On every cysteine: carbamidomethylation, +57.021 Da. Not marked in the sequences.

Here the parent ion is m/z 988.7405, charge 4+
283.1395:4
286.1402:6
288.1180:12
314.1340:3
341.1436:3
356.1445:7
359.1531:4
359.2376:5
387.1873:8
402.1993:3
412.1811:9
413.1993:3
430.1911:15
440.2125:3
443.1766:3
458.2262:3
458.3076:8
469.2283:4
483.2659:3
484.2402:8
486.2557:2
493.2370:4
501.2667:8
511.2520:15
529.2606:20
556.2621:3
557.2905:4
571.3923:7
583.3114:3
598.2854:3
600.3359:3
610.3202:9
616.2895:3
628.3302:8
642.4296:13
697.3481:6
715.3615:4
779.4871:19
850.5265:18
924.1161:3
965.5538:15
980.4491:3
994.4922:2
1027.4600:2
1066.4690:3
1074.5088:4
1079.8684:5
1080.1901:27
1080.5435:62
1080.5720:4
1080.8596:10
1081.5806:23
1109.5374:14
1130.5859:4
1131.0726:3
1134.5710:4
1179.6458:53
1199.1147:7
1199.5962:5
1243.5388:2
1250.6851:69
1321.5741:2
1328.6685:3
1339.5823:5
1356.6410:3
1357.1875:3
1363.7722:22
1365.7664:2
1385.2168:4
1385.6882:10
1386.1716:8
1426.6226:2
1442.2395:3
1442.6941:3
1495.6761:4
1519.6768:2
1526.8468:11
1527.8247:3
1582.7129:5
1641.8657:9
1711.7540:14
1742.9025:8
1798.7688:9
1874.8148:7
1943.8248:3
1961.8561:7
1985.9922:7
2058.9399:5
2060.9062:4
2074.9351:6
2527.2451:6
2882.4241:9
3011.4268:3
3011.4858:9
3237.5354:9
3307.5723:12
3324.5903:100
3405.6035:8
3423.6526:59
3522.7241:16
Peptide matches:
#1 AATGEVVSPEELGGGAMHSSVSGVTDYLAVDDAHAIVLAR 0.99
Modified residues: none
Calculated mass: 3950.9320 Da
Precursor error: +0.2 ppm
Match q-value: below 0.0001
Species: Sordaria macrospora
Neutral mass: 3950.933 Da
Residues the ladder does not order: A1-E5, P9-E10, L12-A16, M17-V21, G23-V24, L38-R40
Ion assignments: 283.1395 (b4-H2O); 286.1402 (int(GEV)); 288.1180 (int(TGE)); 314.1340 (int(SPE)); 356.1445 (int(PEE)); 359.1531 (int(ATGE)); 359.2376 (y3); 387.1873 (int(TGEV)); 402.1993 (a5); 412.1811 (b5-H2O); 413.1993 (int(VSPE)); 430.1911 (b5); 443.1766 (int(SPEE)); 458.3076 (y4); 469.2283 (int(PEEL)); 501.2667 (a6); 511.2520 (b6-H2O); 529.2606 (b6); 571.3923 (y5); 600.3359 (a7); 610.3202 (b7-H2O); 628.3302 (b7); 642.4296 (y6); 697.3481 (b8-H2O); 715.3615 (b8); 779.4871 (y7); 850.5265 (y8); 965.5538 (y9); 1027.4600 (b22^2); 1079.8684 (y32^3); 1080.5720 (y10); 1179.6458 (y11); 1250.6851 (y12); 1363.7722 (y13); 1526.8468 (y14); 1641.8657 (y15); 1742.9025 (y16); 1985.9922 (y19); 2527.2451 (y24); 2882.4241 (y29); 3011.4858 (y30); 3237.5354 (y32); 3307.5723 (y33-NH3); 3324.5903 (y33); 3423.6526 (y34); 3522.7241 (y35)

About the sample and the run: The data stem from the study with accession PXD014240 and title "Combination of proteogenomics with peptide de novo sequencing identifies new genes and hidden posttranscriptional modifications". The sample was prepared from Sordaria macrospora. Sample conditions: strain: R19027 (wild type); genotype: wild type; genome: PRJNA391581; material: mycelium; time: 7 days; medium: BMM liquid medium; method: trypsin digestion, pH 8. For digestion, trypsin was used.